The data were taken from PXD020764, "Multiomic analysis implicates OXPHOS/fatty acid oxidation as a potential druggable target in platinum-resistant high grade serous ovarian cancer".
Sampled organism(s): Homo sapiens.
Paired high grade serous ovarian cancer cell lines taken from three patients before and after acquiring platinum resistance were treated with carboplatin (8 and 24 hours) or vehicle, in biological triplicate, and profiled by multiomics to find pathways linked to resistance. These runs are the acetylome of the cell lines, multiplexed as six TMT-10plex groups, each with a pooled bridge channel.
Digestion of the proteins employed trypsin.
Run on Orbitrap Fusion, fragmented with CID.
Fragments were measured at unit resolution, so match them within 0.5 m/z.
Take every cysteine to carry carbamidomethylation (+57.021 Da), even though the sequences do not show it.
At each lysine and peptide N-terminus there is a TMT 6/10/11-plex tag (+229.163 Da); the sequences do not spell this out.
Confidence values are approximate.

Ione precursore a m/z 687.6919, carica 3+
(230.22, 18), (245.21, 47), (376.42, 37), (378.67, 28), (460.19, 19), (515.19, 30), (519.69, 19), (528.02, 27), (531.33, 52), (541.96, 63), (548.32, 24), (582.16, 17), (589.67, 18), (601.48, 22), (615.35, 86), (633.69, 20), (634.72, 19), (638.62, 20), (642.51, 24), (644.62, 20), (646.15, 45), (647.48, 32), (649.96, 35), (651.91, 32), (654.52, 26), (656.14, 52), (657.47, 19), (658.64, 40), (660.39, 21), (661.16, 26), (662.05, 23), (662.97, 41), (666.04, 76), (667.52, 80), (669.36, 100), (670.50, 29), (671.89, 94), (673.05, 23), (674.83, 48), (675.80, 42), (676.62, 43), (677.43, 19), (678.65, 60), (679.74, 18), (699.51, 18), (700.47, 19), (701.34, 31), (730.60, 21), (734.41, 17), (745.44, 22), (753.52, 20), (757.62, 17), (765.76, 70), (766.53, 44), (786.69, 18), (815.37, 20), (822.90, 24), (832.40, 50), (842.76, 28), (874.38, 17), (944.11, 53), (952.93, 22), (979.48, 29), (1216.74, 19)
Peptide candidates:
1. RQIEYYFSVDNLER (99%)
Elemental formula: C90[13C]4H142N23[15N]O28
Precursor mass error: +0.4 ppm
Share of listed intensity explained: 27%
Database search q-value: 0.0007
Precursor neutral mass: 2060.054 Da
Fragment annotation:
* 378.67 = b4^2+
* 460.19 = b5^2+
* 531.33 = y4
* 541.96 = b6^2+
* 615.35 = b7^2+
* 646.15 = y5
* 658.64 = b8^2+
* 699.51 = b9-H2O^2+
* 745.44 = y6
* 765.76 = b10^2+
* 822.90 = b11^2+
* 832.40 = y7
* 944.11 = b13^2+
* 979.48 = y8